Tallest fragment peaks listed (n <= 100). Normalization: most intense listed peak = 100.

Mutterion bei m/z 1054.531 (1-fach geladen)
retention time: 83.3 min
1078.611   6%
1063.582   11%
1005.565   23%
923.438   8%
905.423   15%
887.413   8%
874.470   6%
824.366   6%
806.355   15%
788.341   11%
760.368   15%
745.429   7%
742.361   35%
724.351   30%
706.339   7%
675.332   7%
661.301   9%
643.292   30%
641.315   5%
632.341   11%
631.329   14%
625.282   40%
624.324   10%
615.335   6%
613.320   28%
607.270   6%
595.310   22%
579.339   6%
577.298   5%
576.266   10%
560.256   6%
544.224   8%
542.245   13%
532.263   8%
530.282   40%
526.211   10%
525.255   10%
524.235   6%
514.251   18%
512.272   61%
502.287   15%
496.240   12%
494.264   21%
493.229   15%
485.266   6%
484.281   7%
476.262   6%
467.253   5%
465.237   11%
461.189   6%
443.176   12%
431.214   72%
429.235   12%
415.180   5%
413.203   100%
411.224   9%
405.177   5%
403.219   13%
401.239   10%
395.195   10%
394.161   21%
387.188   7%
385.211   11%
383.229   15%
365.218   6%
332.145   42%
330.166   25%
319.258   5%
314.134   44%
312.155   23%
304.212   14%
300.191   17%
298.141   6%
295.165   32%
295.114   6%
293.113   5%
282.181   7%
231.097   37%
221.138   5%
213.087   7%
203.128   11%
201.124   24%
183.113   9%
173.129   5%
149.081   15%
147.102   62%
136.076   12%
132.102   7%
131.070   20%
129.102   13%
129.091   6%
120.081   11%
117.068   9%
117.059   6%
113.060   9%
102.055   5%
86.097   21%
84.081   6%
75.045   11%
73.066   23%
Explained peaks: 132.102 y1, 295.165 y2, 525.255 y4, 624.324 y5, 231.097 b2, 332.145 b3, 431.214 b4, 530.282 b5, 631.329 b6, 760.368 b7, 923.438 b8, 413.203 b4-H2O, 512.272 b5-H2O, 613.320 b6-H2O, 742.361 b7-H2O, 905.423 b8-H2O, 403.219 a4, 502.287 a5, 282.181 internal TVV-H2O, 300.191 internal TVV, 312.155 internal ETV-H2O, 330.166 internal ETV, 394.161 internal TEY, 401.239 internal TVVT, 429.235 internal ETVV, 493.229 internal VTEY, 86.097 imm(L/I), 102.055 imm(E), 136.076 imm(Y)
Top candidate: TETVVTEYL - 0.99
Elemental formula: C47H75N9O18 | Theoretical neutral mass: 1053.5230 Da | Matched intensity: 46% | Cleavages seen: 7 of 8 | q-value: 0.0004 | Protein's organism: Homo sapiens | Residues the ladder does not order: T1-E2

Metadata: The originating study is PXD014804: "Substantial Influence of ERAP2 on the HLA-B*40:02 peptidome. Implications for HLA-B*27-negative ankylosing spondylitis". Sample organism: Homo sapiens. Recorded for this sample: strain: HMy2.C1R transfected with HLA-B*40:02; material: B lymphoblastoid cells; extract: HLA class I-bound peptides (W6/32 immunoaffinity, acid elution). Was there a digestion step? No, the peptides were measured without protease treatment. MS instrument: Q Exactive | fragmentation: HCD.